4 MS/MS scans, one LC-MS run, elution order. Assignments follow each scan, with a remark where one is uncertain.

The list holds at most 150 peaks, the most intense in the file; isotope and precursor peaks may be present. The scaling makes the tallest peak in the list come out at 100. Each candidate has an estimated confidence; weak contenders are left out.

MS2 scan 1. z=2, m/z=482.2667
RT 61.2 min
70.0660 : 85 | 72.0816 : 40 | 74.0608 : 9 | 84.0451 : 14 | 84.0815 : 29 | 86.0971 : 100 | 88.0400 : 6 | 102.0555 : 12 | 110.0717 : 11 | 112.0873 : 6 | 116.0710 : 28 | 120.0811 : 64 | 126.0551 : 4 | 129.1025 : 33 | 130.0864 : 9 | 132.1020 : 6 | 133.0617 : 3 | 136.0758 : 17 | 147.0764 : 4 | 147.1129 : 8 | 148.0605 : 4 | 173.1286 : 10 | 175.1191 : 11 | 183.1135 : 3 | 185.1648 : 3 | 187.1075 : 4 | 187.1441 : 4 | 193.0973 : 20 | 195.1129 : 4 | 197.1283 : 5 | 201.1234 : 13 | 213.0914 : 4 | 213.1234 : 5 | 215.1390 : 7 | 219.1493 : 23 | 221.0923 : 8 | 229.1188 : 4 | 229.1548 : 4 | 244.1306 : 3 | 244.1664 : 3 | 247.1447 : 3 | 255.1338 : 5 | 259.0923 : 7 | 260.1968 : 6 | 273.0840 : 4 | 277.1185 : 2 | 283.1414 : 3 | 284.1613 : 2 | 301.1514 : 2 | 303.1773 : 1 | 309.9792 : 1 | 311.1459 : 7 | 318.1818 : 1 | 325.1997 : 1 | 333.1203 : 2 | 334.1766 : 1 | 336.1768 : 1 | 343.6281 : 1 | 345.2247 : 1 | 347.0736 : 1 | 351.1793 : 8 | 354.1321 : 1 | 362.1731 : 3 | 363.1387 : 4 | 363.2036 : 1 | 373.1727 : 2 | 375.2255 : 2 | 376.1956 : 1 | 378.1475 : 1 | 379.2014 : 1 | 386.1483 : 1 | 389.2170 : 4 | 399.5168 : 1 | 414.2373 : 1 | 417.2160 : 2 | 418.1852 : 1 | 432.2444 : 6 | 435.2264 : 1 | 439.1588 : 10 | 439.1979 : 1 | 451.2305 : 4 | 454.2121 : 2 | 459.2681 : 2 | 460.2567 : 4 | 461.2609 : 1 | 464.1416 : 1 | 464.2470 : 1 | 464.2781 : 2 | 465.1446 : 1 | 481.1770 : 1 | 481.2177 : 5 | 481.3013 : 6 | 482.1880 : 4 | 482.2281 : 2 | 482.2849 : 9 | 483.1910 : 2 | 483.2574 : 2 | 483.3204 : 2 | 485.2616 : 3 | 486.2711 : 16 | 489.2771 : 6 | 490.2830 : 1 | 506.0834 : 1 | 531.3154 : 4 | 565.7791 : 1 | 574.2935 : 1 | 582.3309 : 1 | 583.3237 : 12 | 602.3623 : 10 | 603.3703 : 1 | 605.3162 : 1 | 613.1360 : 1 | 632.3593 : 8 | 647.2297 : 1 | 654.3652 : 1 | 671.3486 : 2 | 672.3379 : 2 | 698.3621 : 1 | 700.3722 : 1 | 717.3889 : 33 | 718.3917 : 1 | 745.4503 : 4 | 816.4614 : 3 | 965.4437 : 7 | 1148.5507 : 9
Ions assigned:
- 86.0971: imm. L/I
- 120.0811: imm. F
- 72.0816: imm. V
- 717.3889: y(6)+
- 219.1493: a(2)+
- 175.1191: y(1)+
- 602.3623: y(5)+
- 489.2771: y(4)+
- 88.0400: imm. D
- 112.0873: imm. R-NH3
- 247.1447: b(2)+
- 816.4614: y(7)+
- 362.1731: b(3)+
- 376.1956: y(3)+
- 700.3722: y(6)-NH3+
- 334.1766: a(3)+
- 718.3917: y(6)+ 13C
- 603.3703: y(5)+ 13C
- 490.2830: y(4)+ 13C
Best match: FVDIINSR
Confidence in the match: moderate, 80%
Precursor neutral mass: 962.519 Da

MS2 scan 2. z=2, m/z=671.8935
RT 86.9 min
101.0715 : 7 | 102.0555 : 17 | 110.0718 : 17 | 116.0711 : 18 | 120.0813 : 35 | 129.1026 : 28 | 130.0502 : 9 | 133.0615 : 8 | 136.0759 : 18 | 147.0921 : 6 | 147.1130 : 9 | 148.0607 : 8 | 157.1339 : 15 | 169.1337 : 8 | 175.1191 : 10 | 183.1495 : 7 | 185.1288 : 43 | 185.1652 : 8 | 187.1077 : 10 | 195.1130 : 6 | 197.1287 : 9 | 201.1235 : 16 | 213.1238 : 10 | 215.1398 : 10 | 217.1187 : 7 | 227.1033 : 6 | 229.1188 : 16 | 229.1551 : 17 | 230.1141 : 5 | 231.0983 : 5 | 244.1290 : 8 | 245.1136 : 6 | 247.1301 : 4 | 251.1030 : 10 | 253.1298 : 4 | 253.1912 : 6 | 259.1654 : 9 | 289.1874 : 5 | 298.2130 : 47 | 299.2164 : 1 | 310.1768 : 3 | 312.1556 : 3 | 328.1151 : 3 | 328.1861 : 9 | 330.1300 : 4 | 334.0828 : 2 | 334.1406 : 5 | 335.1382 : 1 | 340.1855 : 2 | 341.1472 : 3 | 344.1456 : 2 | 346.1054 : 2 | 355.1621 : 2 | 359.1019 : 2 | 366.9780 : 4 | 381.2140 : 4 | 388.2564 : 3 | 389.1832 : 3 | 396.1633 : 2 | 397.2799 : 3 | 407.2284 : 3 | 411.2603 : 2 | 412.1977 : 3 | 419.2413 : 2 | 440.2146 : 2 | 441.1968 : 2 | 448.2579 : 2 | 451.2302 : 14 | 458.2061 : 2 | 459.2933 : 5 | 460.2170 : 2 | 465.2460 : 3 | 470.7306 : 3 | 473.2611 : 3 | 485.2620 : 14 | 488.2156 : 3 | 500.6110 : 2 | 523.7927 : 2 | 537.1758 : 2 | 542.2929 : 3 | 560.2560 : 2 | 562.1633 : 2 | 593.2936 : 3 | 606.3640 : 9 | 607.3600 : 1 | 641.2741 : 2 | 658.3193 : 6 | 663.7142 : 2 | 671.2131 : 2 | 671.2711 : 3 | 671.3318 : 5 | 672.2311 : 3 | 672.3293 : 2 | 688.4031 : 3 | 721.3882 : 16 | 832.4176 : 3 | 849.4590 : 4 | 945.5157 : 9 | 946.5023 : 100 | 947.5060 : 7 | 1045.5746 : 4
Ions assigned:
- 946.5023: y(9)+
- 298.2130: b(3)+
- 185.1288: b(2)+
- 120.0813: imm. F
- 129.1026: y(1)-H2O+
- 721.3882: y(7)+
- 201.1235: y(2)-NH3+
- 157.1339: a(2)+
- 147.1130: y(1)+
- 197.1287: internal VP
- 606.3640: y(6)+
- 169.1337: internal VP-CO
- 101.0715: imm. Q
- 947.5060: y(9)+ 13C
- 658.3193: internal PQN[+0.9840]FAV
- 289.1874: y(3)+
- 459.2933: y(5)+
- 334.1406: internal N[+0.9840]FA
- 1045.5746: y(10)+
- 341.1472: internal PQN[+0.9840]
- 397.2799: b(4)+
- 832.4176: y(8)-NH3+
- 388.2564: y(4)+
- 488.2156: internal PQN[+0.9840]F
- 465.2460: y(9)-NH3++
- 440.2146: internal VPQN[+0.9840]
- 299.2164: b(3)+ 13C
Best match: ALIVPQN[+0.9840]FAVAAK
Confidence in the match: very high, 99%
Modified residues: deamidation on N7
Precursor neutral mass: 1341.772 Da

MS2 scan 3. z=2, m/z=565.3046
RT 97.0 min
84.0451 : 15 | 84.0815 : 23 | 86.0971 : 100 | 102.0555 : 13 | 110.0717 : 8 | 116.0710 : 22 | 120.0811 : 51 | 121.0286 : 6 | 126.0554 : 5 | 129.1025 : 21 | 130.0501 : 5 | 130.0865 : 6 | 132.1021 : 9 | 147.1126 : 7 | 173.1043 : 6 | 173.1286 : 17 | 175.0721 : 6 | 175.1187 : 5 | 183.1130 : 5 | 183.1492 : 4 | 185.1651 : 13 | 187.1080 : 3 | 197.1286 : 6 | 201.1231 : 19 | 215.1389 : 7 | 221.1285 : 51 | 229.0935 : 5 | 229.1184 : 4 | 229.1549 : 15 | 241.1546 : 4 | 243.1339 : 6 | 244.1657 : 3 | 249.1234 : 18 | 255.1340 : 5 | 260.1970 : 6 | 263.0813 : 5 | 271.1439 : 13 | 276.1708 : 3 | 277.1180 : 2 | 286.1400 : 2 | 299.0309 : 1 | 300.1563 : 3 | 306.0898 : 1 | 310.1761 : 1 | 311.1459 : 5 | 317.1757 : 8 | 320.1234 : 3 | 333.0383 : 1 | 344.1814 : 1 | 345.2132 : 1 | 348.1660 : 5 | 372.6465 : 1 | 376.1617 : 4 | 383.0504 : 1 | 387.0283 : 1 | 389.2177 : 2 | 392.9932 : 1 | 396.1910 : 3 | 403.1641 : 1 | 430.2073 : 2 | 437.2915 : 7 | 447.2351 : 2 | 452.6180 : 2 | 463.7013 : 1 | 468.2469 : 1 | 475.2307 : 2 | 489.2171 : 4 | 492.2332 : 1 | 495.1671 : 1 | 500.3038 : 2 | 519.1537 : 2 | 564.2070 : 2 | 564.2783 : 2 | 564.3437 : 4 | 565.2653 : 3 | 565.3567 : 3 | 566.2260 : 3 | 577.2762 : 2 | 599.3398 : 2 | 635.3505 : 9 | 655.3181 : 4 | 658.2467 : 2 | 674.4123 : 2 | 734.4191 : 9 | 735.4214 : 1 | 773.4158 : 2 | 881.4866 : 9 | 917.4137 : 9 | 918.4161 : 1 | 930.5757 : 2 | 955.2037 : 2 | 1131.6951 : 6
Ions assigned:
- 86.0971: imm. L/I
- 221.1285: a(2)+
- 120.0811: imm. F
- 84.0815: imm. K-NH3
- 249.1234: b(2)+
- 635.3505: y(6)+
- 881.4866: y(8)+
- 734.4191: y(7)+
- 132.1021: y(1)+
- 260.1970: y(2)+
- 229.0935: internal GGN
- 376.1617: internal GGNF
- 276.1708: internal FK
- 396.1910: b(3)+
- 447.2351: internal GNFK
- 735.4214: y(7)+ 13C
Best match: TFFVGGNFKL
Confidence in the match: low, 55%
Precursor neutral mass: 1128.595 Da

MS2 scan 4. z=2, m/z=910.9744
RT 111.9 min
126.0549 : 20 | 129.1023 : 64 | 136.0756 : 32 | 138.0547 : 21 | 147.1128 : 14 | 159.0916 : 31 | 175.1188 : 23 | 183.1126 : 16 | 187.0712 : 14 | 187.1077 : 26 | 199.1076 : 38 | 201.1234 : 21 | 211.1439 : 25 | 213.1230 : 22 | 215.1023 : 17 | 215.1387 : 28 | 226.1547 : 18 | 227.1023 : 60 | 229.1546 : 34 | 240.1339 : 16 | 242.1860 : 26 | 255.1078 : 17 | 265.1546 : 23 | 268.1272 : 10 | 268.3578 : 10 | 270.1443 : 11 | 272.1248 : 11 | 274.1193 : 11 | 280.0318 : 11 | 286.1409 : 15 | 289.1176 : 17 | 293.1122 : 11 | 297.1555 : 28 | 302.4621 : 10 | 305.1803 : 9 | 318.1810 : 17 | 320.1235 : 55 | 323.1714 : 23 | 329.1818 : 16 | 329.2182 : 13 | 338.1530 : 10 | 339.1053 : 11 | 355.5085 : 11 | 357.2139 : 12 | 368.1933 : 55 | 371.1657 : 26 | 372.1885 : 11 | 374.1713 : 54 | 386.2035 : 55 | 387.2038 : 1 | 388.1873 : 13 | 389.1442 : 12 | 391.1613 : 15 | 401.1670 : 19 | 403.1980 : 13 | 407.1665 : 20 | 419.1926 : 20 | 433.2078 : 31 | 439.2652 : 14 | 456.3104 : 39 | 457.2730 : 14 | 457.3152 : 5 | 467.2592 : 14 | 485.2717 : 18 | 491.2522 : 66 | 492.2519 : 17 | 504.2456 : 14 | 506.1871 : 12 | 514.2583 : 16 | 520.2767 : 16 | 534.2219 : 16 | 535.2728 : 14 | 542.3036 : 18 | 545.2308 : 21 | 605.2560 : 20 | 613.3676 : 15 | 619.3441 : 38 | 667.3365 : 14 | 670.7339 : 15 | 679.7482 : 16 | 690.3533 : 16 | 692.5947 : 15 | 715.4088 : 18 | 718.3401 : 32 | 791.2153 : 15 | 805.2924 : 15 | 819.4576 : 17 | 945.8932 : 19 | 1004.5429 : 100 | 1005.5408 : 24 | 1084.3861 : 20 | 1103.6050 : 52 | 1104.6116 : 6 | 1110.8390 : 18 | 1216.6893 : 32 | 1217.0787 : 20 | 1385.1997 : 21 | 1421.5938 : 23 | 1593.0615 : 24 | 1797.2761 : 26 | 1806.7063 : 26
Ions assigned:
- 1004.5429: y(10)+
- 491.2522: y(4)+
- 320.1235: internal DGF
- 374.1713: internal PEF
- 1103.6050: y(11)+
- 619.3441: y(5)+
- 718.3401: b(7)+
- 1216.6893: y(12)+
- 433.2078: internal DGFL
- 1005.5408: y(10)+ 13C
- 265.1546: y(2)+
- 605.2560: b(6)+
- 419.1926: internal VDGF
- 401.1670: b(4)+
- 715.4088: y(6)-NH3+
- 492.2519: y(4)+ 13C
- 819.4576: y(7)+
- 318.1810: internal GFL
- 329.1818: internal GASL
- 286.1409: b(3)+
- 187.0712: b(2)+
- 329.2182: internal SLK
- 272.1248: internal VDG
- 268.1272: b(3)-H2O+
- 1104.6116: y(11)+ 13C
Best match: ADVDGFLVGGASLKPEFV
Confidence in the match: very high, 99%
Modified residues: none
Precursor neutral mass: 1819.934 Da

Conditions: Digestion was done with trypsin. Source instrument: Q Exactive.